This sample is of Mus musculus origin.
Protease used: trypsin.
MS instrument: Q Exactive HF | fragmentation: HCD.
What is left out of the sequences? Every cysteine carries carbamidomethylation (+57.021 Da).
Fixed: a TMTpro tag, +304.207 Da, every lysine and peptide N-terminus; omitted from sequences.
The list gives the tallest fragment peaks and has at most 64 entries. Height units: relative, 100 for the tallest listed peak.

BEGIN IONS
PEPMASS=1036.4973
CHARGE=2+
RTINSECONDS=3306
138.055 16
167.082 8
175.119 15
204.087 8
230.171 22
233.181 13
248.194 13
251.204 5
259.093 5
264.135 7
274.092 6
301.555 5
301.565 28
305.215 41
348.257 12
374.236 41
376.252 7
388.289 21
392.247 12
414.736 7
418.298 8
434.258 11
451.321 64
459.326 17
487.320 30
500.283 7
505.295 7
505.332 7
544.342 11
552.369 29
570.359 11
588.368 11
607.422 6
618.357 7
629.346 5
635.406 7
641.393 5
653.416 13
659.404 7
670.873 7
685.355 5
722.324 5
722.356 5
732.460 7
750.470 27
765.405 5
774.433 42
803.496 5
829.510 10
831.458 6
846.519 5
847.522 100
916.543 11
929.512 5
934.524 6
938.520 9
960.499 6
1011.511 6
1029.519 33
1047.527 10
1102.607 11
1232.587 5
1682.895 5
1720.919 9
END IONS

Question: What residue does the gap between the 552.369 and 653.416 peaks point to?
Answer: Gap: 101.047 | Match: threonine (T) | Residue mass: 101.048

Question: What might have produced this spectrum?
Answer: SIT(ph)ADGES(ph)PPTTK (confidence 90%) or S(ph)ITADGES(ph)PPTTK (confidence 10%)

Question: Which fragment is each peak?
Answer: intact tag 305.22; b_1 392.25; y_1 451.32; b_2-H2O 487.32; b_2 505.33; y_2 552.37; b_3-H3PO4 588.37; y_3-H2O 635.41; y_3 653.42; b_4-H3PO4 659.40; y_4-H2O 732.46; y_4 750.47; b_5-H3PO4 774.43; y_5-H2O 829.51; b_6-H3PO4 831.46; y_5 847.52; y_6-H3PO4 916.54; b_7-H3PO4 960.50; y_8-H3PO4 1102.61

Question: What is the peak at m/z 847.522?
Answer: That's y_5 at m/z 847.522, in other words the last 5 residues (PPTTK), charge 1+.